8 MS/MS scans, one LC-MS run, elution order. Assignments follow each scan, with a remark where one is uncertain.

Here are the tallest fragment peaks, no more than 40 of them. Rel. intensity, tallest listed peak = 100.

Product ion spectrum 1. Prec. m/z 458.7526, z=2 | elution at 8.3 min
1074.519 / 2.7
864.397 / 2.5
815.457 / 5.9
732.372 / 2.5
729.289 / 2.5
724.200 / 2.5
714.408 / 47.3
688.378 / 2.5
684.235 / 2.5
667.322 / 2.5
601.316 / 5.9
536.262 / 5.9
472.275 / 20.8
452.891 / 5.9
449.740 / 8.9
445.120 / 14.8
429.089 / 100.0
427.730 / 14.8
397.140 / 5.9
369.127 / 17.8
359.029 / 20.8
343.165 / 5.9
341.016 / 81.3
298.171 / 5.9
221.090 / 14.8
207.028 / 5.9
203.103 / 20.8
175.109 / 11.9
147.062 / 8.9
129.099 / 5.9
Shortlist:
  TTLEPVEK - 0.99
Mass error: -0.7 ppm
Explained peaks: y6 = 714.408; b2 = 203.103; y4 = 472.275; a2 = 175.109; parent-H2O++ = 449.740; b3-H2O = 298.171; y5 = 601.316; y7 = 815.457

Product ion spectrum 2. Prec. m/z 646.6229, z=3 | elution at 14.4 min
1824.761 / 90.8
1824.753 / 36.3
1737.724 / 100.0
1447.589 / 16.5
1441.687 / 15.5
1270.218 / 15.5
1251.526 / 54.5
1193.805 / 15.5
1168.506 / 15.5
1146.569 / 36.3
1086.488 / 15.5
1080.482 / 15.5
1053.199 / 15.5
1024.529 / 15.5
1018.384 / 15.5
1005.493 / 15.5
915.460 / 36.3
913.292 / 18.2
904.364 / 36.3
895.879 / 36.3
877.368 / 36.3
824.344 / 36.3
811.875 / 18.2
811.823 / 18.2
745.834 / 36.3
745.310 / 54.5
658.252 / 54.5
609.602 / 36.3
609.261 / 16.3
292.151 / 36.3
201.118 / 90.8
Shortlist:
  LSDDQKIDFMSHDDSGK - 0.90
Mass error: -0.2 ppm
Explained peaks: y15 = 1737.724; y16 = 1824.761; y7 = 745.310; y11 = 1251.526; y13-NH3++ = 745.834; b14++ = 824.344; y16-NH3++ = 904.364

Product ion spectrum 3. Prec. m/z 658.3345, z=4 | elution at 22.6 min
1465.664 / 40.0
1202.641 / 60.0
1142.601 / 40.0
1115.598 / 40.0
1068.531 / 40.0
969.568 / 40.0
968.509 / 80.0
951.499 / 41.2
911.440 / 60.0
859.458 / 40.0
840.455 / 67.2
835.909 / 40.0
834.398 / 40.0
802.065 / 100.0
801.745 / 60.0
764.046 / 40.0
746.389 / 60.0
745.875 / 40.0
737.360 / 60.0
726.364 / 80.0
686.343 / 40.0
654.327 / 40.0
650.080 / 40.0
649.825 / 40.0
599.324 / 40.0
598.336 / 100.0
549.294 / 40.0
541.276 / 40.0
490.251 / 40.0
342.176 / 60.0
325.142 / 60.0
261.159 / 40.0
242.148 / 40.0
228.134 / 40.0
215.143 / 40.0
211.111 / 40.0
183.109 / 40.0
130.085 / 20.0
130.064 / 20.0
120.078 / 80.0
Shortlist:
  LNNLSDRDLVNSSSFQELSLHNK - 0.90
Mass error: -0.3 ppm
Explained peaks: y5 = 598.336; y8 = 968.509; y7 = 840.455; b3 = 342.176; y13-NH3++ = 737.360; y21+++ = 801.745; b8-NH3 = 911.440; y10 = 1202.641; y8-NH3 = 951.499; b2-NH3 = 211.111; b2 = 228.134; y2 = 261.159; y9-H2O++ = 549.294; y13++ = 745.875; y9 = 1115.598; y1-NH3 = 130.085

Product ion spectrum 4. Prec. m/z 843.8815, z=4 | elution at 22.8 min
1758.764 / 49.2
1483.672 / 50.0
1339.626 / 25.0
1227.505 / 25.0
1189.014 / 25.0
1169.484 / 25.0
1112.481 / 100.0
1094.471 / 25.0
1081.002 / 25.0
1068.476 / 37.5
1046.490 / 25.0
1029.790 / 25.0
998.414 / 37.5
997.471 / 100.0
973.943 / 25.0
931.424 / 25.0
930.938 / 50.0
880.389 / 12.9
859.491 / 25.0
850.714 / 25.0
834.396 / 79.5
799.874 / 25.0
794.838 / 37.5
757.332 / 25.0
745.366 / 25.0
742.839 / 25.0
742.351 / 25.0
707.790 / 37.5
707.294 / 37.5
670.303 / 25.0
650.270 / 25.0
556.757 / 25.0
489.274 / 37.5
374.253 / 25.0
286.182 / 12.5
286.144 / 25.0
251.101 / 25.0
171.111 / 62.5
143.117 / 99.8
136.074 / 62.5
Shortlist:
  GIDYFNNHHDEAVTYIGSNLDYSEEDARK - 0.90
Mass error: +0.1 ppm
Explained peaks: y8 = 997.471; y9 = 1112.481; a2 = 143.117; y7 = 834.396; Y immonium = 136.074; b2 = 171.111; y16++ = 930.938; y13 = 1483.672; b15-H2O = 1758.764; y4 = 489.274; b12++ = 707.294; b12++ isotope = 707.790; b3 = 286.144; y3 = 374.253; y9++ = 556.757; y11++ = 670.303; y13++ = 742.351; b17++ = 973.943; y26+++ = 1029.790; y9-H2O = 1094.471; y11 = 1339.626; y2-NH3 = 286.182

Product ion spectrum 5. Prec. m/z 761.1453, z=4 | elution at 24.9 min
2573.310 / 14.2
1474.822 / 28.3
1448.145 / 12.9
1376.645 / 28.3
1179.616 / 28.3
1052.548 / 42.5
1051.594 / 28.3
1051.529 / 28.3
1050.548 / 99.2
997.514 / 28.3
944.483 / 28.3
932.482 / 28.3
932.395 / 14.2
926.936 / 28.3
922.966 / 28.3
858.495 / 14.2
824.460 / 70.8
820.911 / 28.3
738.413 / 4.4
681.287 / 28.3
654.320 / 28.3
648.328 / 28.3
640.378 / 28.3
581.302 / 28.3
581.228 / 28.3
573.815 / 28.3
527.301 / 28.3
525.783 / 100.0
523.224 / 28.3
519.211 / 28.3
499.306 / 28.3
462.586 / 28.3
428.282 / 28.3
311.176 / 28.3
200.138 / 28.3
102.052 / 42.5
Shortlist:
  AREGIIKEFTGISAPYEEPENAEIHLK - 0.60
  something unlisted - 0.40
Explained peaks: y9++ = 525.783; y9 = 1050.548; y7 = 824.460; int. PYEE = 519.211; b5 = 527.301; y10-H2O++ = 581.302; b6 = 640.378; b17-H2O++ = 922.966; y10 = 1179.616

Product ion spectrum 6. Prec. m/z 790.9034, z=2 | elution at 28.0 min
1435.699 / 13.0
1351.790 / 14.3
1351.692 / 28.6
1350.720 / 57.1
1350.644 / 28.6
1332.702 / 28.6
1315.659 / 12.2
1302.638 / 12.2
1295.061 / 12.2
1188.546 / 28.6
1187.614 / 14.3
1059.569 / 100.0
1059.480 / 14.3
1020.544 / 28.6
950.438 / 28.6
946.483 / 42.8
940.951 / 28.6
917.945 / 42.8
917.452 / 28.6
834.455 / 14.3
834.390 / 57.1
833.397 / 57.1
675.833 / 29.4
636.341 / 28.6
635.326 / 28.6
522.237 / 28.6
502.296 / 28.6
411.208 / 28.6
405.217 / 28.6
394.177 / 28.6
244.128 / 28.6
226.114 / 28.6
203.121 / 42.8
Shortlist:
  MVYQLLSDELQNK - 0.90
Mass error: +0.4 ppm
Explained peaks: y9 = 1059.569; y7 = 833.397; a2 = 203.121; y8 = 946.483; y2-NH3 = 244.128; b3 = 394.177; y4 = 502.296; b4 = 522.237; b5 = 635.326; y10 = 1187.614; b11-H2O = 1302.638

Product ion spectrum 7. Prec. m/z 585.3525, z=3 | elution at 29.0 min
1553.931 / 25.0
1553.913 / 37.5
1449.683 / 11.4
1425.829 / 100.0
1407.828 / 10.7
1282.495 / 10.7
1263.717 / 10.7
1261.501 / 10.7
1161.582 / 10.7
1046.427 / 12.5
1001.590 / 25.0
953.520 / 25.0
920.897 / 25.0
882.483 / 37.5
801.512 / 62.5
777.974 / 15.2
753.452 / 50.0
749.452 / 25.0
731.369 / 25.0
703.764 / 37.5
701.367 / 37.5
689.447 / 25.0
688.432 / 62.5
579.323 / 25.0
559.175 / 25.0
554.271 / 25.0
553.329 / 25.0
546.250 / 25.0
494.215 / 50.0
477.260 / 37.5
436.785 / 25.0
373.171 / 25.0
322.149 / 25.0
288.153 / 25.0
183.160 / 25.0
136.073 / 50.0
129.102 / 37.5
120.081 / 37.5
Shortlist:
  SIKPLDVEAIINSVKK - 0.90
Mass error: +0.4 ppm
Explained peaks: y13 = 1425.829; y6 = 688.432; y7 = 801.512; b7 = 753.452; y1-H2O = 129.102; b9++ = 477.260; b8 = 882.483; y8++ = 436.785; b9 = 953.520; y9 = 1001.590; y14 = 1553.931; y13-H2O = 1407.828

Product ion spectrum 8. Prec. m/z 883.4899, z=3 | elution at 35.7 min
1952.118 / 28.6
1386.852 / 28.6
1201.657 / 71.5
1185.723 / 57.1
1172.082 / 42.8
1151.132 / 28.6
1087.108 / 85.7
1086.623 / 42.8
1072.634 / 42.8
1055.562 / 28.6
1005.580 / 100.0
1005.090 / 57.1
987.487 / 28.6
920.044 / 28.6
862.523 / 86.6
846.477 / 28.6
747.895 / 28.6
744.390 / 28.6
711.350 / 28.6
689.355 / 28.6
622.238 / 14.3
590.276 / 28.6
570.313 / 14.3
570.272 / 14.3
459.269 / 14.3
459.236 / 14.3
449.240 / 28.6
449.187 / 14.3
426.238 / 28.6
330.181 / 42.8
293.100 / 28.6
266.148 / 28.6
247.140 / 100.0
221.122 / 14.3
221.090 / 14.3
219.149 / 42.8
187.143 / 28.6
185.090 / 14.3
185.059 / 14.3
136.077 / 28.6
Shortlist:
  VFTEYGLDPQLSLILLSKDQLQK - 0.90
Mass error: +0.2 ppm
Explained peaks: b2 = 247.140; y15++ = 862.523; y21++ = 1201.657; y18++ = 1005.090; y10 = 1185.723; a2 = 219.149; b3-H2O = 330.181; y9 = 1072.634; y19++ = 1086.623; Y immonium = 136.077; int. PQLS = 426.238; y7 = 846.477; y16++ = 920.044; y20++ = 1151.132; y17 = 1952.118

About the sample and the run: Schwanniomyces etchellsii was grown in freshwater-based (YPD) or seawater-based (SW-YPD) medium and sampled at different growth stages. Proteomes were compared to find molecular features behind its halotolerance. Sample conditions: organism: Schwanniomyces etchellsii; strain: CECT 11406; material: yeast cells. Protease used: trypsin. Acquired on TripleTOF 6600+.